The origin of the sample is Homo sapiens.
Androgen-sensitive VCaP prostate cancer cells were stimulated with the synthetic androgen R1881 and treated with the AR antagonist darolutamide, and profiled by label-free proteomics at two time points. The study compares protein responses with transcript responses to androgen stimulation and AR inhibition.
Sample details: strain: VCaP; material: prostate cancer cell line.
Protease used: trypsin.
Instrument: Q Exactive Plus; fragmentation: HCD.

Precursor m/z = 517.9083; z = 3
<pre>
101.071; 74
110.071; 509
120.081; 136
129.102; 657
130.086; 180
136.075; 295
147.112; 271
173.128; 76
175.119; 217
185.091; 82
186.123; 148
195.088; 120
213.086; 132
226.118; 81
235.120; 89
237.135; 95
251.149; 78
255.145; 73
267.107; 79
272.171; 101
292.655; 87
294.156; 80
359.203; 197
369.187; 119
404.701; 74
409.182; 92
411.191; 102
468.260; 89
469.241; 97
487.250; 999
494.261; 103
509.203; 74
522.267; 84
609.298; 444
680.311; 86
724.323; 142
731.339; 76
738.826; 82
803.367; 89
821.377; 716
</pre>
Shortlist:
#1 KDVSGPM[Oxidation]PDSYSPR (confidence 99%)
Mods: oxidation on M7
Chemical formula: C65H102N18O24S
Calculated monoisotopic mass: 1550.7035 Da
Precursor mass error: -0.3 ppm
Bond coverage: 9 of 13
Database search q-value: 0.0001
Protein: Valine--tRNA ligase (VARS1, P26640)
Residues: 290-303
Order not shown by the fragments: K1-G5
Fragment annotation:
<pre>
101.071; 74 (unassigned)
110.071; 509 (unassigned)
120.081; 136 (unassigned)
129.102; 657 (unassigned)
130.086; 180 (unassigned)
136.075; 295 (imm Y)
147.112; 271 (unassigned)
173.128; 76 (unassigned)
175.119; 217 (y1)
185.091; 82 (SP internal)
186.123; 148 (unassigned)
195.088; 120 (unassigned)
213.086; 132 (PD internal)
226.118; 81 (b2-H2O)
235.120; 89 (unassigned)
237.135; 95 (unassigned)
251.149; 78 (unassigned)
255.145; 73 (y2-NH3)
267.107; 79 (unassigned)
272.171; 101 (y2)
292.655; 87 (b6++)
294.156; 80 (unassigned)
359.203; 197 (y3)
369.187; 119 (unassigned)
404.701; 74 (unassigned)
409.182; 92 (unassigned)
411.191; 102 (y7++)
468.260; 89 (unassigned)
469.241; 97 (b5-H2O)
487.250; 999 (b5)
494.261; 103 (unassigned)
509.203; 74 (unassigned)
522.267; 84 (y4)
609.298; 444 (y5)
680.311; 86 (unassigned)
724.323; 142 (y6)
731.339; 76 (b7)
738.826; 82 (unassigned)
803.367; 89 (y7-H2O)
821.377; 716 (y7)
</pre>